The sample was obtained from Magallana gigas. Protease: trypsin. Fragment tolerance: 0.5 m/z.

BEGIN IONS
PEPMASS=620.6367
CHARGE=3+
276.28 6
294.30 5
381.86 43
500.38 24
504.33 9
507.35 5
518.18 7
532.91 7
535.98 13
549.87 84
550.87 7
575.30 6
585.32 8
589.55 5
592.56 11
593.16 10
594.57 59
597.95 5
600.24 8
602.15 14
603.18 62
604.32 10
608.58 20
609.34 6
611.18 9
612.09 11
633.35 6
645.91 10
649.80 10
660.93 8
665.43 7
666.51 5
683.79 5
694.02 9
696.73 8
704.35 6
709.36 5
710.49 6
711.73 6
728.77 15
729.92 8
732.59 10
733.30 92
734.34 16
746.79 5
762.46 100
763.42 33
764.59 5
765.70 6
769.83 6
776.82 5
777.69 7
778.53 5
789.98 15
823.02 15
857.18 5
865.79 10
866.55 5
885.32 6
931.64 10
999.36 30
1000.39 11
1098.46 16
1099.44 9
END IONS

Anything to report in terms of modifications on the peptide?
No, nothing to report.

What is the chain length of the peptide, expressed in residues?
Length: 16 residues.

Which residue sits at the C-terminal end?
That is arginine (R).

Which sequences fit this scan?
SGYFDPANFVPFIETR (0.99)

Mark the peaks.
762.46 -> y6, 549.87 -> b10(2+), 381.86 -> y6(2+), 763.42 -> y6 isotope, 999.36 -> b9, 500.38 -> b9(2+), 1098.46 -> b10, 728.77 -> b13(2+), 1000.39 -> b9 isotope, 645.91 -> y11(2+), 1099.44 -> b10 isotope, 518.18 -> y4, 665.43 -> y5, 276.28 -> y2, 776.82 -> y13(2+)